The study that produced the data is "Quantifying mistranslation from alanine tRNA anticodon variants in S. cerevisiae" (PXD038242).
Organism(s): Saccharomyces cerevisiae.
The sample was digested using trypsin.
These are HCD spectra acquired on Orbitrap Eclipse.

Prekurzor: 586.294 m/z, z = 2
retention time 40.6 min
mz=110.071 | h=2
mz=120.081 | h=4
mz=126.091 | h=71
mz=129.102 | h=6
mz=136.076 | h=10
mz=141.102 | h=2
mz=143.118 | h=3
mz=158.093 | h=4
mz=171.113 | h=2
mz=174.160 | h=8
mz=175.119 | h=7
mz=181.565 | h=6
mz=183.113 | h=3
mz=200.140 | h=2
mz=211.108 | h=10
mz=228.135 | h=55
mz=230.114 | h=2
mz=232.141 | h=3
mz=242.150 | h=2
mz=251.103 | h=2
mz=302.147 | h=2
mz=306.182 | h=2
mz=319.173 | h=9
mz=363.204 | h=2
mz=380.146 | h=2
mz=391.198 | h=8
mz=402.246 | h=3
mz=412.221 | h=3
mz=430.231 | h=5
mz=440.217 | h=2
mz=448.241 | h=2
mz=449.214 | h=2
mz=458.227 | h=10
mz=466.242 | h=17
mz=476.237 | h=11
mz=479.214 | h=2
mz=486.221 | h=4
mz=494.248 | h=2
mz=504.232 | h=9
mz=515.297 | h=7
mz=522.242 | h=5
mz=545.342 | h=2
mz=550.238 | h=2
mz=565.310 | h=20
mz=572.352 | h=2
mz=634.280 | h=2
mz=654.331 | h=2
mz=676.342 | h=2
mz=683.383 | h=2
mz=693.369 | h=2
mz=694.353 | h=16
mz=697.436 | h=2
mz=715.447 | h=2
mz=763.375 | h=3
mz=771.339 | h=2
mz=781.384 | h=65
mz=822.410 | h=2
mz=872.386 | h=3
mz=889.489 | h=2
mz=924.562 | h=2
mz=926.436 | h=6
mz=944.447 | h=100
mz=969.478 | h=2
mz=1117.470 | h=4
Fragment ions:
175.119 y1
232.141 y2
319.173 y3
466.242 y4
565.310 y5
694.353 y6
781.384 y7
944.447 y8
228.135 b2
391.198 b3
158.093 y1-NH3
302.147 y3-NH3
449.214 y4-NH3
676.342 y6-H2O
763.375 y7-H2O
926.436 y8-H2O
211.108 b2-NH3
200.140 a2
363.204 a3
251.103 internal-YS
380.146 internal-YSE
479.214 internal-YSEV
120.081 imm. F
126.091 imm. K(ac)-NH3
136.076 imm. Y
143.118 imm. K(ac)
Call: GK[+42.0106]YSEVFSGR
Est. probability: 0.99
Next best: none in contention
Modified residues: acetylation on K2; Theoretical neutral mass: 1170.5669 Da; Matched intensity: 77%; Backbone bonds with an ion: 8 of 9; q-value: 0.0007; Organism: Saccharomyces cerevisiae; Measured neutral mass: 1170.573 Da; Order taken from the database: G1-K2
Likely also present: NATGALLNMTHSEENR, 3+, precursor 586.62. Ions: y5 634.280, y6 771.339, y7 872.386, y9 1117.470